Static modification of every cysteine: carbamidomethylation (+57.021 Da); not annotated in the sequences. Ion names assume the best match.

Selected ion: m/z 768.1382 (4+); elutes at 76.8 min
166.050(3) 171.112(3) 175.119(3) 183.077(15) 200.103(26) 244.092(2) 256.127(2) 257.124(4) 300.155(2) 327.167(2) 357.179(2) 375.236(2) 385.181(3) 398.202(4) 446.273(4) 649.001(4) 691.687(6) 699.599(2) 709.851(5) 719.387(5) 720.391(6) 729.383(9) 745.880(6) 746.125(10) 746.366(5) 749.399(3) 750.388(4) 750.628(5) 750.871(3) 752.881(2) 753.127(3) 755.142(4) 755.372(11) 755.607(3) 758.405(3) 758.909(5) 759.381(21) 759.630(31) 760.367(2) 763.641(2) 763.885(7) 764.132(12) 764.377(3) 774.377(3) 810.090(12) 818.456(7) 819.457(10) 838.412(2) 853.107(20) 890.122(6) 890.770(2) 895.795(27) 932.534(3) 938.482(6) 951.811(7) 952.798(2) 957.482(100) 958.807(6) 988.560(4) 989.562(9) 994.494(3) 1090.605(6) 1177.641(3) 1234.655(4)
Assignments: y1 +R = 175.119, y13^2 = 709.851, y14^2 +E = 774.377, y15^2 +Q = 838.412, y17^3 +RL = 649.001, y18^3 +Q = 691.687, y19^3 +L = 729.383, y21^3 +EL = 810.090, y22^3 +E = 853.107, y23^3 +Q = 895.795, y24^3 +Q = 938.482, y25^3 +G = 957.482, b2 +AQ = 200.103, b3 +G = 257.124, b4 +Q = 385.181, b2-NH3 = 183.077, p-H2O^4 = 763.641, p-NH3^4 = 763.885, p-NH3^4+i = 764.132, p-NH3^4+2i = 764.377
Top candidate: AQGQQEELLQRLQEAQEREAATASQTR
Conf.: very likely
Other possibilities: none in contention
Elemental formula: C124H209N43O48
Monoisotopic mass: 3068.5235 Da
Mass error: +0.1 ppm
Matched intensity: 54%
Backbone bonds with an ion: 12 of 26
From protein: Serine/threonine-protein kinase MRCK gamma (CDC42BPG, Q6DT37)
Protein's organism: Homo sapiens
Measured neutral mass: 3068.524 Da
Residues whose order the peaks leave open: A1-Q2, E7-L8, R11-L12, A15-T26

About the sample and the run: The material is from Homo sapiens. The protease here was trypsin. MS/MS fragmentation: HCD.